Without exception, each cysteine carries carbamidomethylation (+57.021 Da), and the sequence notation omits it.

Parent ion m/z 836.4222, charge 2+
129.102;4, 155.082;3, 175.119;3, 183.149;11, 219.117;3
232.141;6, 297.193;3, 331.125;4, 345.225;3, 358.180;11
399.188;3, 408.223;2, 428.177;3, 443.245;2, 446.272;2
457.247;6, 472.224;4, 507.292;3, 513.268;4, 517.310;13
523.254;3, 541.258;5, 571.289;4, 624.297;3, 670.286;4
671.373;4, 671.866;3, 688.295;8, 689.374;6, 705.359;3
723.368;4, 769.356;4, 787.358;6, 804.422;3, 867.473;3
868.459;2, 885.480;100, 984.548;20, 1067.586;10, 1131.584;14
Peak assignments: 175.119 y1 +R; 232.141 y2 +G; 345.225 y3 +L; 446.272 y4 +T; 517.310 y5 +A; 885.480 y9; 443.245 y9++; 984.548 y10 +V; 1131.584 y11 +M[Oxidation]; 331.125 b4; 428.177 b5 +P; 541.258 b6 +I; 688.295 b7 +M[Oxidation]; 867.473 y9-H2O; 868.459 y9-NH3; 1067.586 y11-CH4SO; 523.254 b6-H2O; 624.297 b7-CH4SO; 670.286 b7-H2O; 723.368 b8-CH4SO; 769.356 b8-H2O; 513.268 a6; 804.422 parent-CH4SO++; 155.082 internal GP; 358.180 internal PIM[Oxidation]; 457.247 internal PIM[Oxidation]V
Rank 1: DTGGPIM[Oxidation]VPVGDATLGR (prob. 0.99)
Modified residues: oxidation on M7
Molecular formula: C70H118N20O25S
Error: +0.0 ppm
Neutral mass: 1670.830 Da
Residues whose order the peaks leave open: D1-G4, P9-D12

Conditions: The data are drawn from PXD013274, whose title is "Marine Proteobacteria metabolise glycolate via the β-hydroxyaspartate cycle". The sample was obtained from Paracoccus denitrificans PD1222. Recorded for this sample: strain: PD1222; material: cells; time: mid-exponential phase; extract: SDS lysate, tryptic peptides (SP3). Proteins were subjected to digestion with trypsin. Run on Q Exactive.